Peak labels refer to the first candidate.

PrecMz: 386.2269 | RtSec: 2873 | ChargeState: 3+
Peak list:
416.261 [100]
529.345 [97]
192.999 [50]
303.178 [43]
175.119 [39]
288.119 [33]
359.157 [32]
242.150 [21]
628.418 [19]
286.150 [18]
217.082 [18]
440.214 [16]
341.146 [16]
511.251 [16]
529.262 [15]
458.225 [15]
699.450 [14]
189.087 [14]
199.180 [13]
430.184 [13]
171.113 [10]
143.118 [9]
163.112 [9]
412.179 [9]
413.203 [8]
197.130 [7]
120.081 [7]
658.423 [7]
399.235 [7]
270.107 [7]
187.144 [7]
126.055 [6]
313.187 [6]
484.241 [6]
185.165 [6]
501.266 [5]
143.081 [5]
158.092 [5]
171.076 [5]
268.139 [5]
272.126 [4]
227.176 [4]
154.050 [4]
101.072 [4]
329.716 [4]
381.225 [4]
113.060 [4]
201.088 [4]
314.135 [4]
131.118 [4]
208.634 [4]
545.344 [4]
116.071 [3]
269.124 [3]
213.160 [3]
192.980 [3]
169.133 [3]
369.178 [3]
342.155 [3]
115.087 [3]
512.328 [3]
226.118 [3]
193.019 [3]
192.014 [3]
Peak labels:
y1+ +R	175.12
y2+ +Q	303.18
y3+ +L	416.26
y3++	208.63
y4+ +L	529.35
y5+ +V	628.42
y6+ +A	699.45
b2+ +SE	217.08
b3+ +A	288.12
b4+ +A	359.16
b5+ +V	458.23
b6+ +A	529.26
y1-NH3+	158.09
y2-NH3+	286.15
y3-NH3+	399.24
b3-H2O+	270.11
b4-H2O+	341.15
b5-H2O+	440.21
b6-H2O+	511.25
a2+	189.09
a6+	501.27
int AA-CO	115.09
int AA	143.08
int AV-CO	143.12
int AV	171.11
int VL-CO	185.17
int LL-CO	199.18
int EA	201.09
int VL	213.16
int LL	227.18
int LQ	242.15
int EAA	272.13
int AAVA	313.19
imm. Q	101.07
Possible sequences:
* SEAAVAVLLQR (near certain, 99%)
Calculated mass: 1155.6612 Da
Intensity explained: 76%
Measured neutral mass: 1155.659 Da
Order taken from the database: S1-E2

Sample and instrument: Peptides were produced with trypsin as the protease. Peptides were fragmented with HCD and the spectra were recorded on Q Exactive.